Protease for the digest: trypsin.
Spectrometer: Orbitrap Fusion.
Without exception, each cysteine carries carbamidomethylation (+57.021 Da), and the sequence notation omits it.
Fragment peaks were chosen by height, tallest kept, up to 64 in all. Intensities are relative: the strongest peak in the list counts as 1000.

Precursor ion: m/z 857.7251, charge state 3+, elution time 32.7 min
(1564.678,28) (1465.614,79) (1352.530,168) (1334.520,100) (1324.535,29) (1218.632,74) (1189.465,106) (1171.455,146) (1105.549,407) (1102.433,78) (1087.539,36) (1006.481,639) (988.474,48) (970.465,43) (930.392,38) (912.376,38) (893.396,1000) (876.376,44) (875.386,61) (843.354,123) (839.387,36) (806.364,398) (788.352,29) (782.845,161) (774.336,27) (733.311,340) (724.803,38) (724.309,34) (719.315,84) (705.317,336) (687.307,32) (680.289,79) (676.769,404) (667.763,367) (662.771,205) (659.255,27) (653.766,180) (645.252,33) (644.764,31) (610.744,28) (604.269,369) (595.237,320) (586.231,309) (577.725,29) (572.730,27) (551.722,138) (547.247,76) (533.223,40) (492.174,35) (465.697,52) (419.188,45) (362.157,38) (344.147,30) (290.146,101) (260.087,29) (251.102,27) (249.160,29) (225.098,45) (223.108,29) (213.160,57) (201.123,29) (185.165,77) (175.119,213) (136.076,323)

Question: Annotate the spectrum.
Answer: 136.076 imm Y; 175.119 y1+; 185.165 int IV-CO; 201.123 int LS; 213.160 int IV; 223.108 int YS-CO; 225.098 b2+; 251.102 int YS; 260.087 int SGD; 290.146 y2+; 344.147 b3-H2O+; 362.157 b3+; 419.188 y3+; 465.697 b8++; 533.223 b5+; 551.722 b10++; 586.231 b11-H2O++; 595.237 b11++; 667.763 b12-H2O++; 676.769 b12++; 680.289 b6+; 724.309 b13-H2O++; 724.803 b13-NH3++; 733.311 b13++; 774.336 b14-NH3++; 782.845 b14++; 839.387 b15++; 843.354 b7+; 876.376 y8-H2O+; 912.376 b8-H2O+; 930.392 b8+; 1102.433 b10+; 1171.455 b11-H2O+; 1189.465 b11+; 1324.535 a12+; 1334.520 b12-H2O+; 1352.530 b12+; 1465.614 b13+; 1564.678 b14+

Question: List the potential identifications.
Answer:
- SHHGNFYSGDSYIVLSTTGEEDR - 0.90

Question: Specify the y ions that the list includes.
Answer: y1, y2 and y3.

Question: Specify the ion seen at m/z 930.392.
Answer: mz=930.392; ion=b8+; description=the first 8 residues (SHHGNFYS), charge 1+

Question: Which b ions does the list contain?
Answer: b2, b3, b5, b6, b7, b8, b10, b11, b12, b13, b14 and b15.